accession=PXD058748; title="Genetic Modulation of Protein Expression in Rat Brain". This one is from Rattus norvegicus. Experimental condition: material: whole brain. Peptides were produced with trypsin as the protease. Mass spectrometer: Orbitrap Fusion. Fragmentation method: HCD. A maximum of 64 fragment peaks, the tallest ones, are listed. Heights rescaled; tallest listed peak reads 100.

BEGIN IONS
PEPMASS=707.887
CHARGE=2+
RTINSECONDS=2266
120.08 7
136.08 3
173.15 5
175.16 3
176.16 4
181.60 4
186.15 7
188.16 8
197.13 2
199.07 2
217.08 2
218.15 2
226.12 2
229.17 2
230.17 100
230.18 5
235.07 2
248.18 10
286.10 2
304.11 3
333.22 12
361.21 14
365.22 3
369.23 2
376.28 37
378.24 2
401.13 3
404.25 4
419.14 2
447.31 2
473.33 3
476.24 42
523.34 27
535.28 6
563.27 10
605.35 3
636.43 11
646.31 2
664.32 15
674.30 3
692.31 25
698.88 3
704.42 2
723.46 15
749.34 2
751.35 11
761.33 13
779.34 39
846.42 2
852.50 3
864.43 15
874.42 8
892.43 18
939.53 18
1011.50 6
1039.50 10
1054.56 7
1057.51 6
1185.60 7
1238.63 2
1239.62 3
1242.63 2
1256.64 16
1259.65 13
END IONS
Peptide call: (+229.16)-MDSESLFK(+229.16)
Probability: 99%
Share of listed intensity explained: 78%
Bonds covered: 7 of 7
Neutral mass: 1413.759 Da
Marked peaks: Imm-F (120.08); internal-SE-H2O (199.07); internal-SE (217.08); cleaved tag (230.17); internal-SES-H2O (286.10); internal-SES (304.11); a1 (333.22); b1 (361.21); y1 (376.28); internal-DSES (419.14); b2 (476.24); y2 (523.34); a3 (535.28); b3 (563.27); y3 (636.43); a4 (664.32); b4-H2O (674.30); b4 (692.31); p-H2O 2+ (698.88); y4 (723.46); a5 (751.35); b5-H2O (761.33); b5 (779.34); y5 (852.50); a6 (864.43); b6-H2O (874.42); b6 (892.43); y6 (939.53); a7 (1011.50); b7 (1039.50); y7 (1054.56)